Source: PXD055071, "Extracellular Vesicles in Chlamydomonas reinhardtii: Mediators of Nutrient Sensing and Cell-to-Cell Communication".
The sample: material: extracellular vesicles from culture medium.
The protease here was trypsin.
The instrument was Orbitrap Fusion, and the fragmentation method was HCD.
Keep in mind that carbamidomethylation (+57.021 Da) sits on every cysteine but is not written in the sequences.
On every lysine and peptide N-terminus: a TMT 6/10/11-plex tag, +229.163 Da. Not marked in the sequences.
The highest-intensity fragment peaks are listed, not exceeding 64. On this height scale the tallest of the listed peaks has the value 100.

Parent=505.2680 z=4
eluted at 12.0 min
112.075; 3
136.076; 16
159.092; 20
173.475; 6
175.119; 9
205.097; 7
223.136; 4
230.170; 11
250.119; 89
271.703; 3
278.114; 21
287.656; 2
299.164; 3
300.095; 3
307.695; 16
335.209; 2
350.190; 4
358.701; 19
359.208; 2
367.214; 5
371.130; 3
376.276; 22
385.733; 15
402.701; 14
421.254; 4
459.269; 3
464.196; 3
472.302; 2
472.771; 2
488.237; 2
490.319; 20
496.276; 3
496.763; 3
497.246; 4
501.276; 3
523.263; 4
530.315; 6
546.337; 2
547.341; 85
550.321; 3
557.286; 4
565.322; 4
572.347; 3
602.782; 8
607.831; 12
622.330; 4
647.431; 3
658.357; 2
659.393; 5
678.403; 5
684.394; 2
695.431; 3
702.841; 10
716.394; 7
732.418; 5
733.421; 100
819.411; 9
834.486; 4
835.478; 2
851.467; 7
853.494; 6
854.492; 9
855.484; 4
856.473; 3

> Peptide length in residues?
Number of residues: 15.

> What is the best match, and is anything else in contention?
RLDSIGVEN(deam)TEENRR (98%)

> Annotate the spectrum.
| m/z | ion |
|---|---|
| 175.119 | y(1) |
| 223.136 | y(3)++ |
| 230.170 | tag ion |
| 287.656 | y(4)++ |
| 307.695 | b(3)++ |
| 402.701 | y(6)++ |
| 550.321 | b(8)++ |
| 557.286 | y(4)-NH3 |
| 602.782 | y(10)++ |
| 607.831 | b(9)++ |
| 658.357 | b(10)++ |
| 684.394 | b(4)-NH3 |
| 702.841 | y(12)++ |
| 854.492 | b(6)-NH3 |

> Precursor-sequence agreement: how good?
The error is +1.9 ppm, given a calculated m/z of 505.2671.

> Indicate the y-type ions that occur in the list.
y1, y3, y4, y6, y10 and y12.